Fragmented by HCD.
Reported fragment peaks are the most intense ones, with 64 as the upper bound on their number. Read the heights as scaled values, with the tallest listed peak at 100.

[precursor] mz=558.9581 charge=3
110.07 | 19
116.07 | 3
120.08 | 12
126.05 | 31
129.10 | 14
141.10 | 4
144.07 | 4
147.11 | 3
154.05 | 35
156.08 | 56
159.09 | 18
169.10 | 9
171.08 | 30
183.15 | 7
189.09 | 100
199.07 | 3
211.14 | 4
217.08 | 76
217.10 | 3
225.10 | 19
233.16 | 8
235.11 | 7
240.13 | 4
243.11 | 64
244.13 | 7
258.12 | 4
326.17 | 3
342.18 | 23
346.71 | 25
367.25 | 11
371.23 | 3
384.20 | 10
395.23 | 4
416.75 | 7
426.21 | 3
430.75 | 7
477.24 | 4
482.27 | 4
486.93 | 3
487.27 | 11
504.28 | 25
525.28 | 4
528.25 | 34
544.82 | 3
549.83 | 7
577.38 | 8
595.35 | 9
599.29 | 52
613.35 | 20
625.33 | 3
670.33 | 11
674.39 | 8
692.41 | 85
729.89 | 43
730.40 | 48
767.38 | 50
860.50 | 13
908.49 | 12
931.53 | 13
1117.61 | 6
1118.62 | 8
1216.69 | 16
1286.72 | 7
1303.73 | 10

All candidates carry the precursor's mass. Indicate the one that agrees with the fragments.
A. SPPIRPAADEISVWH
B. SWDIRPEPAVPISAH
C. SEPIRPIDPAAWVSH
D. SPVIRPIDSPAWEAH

Answer: C
Matched b and y ions stand at 3 for A, 2 for B, 11 for C and 1 for D.

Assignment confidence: 99%
Assignments:
110.07 imm. H
141.10 PA-CO internal
156.08 y1
159.09 imm. W
169.10 PA internal
183.15 PI-CO internal
189.09 a2
199.07 b2-H2O
211.14 PI internal
217.08 b2
225.10 y2-H2O
240.13 PAA internal
243.11 y2
258.12 AW internal
326.17 PID internal
342.18 y3
367.25 PIR internal
384.20 y7 2+
426.21 PAAW internal
486.93 y13 3+
525.28 PAAWV internal
528.25 y4
577.38 PIRPI internal
599.29 y5
670.33 y6
692.41 PIRPID internal
729.89 y13 2+
730.40 y13 2+ M+1
767.38 y7
908.49 b8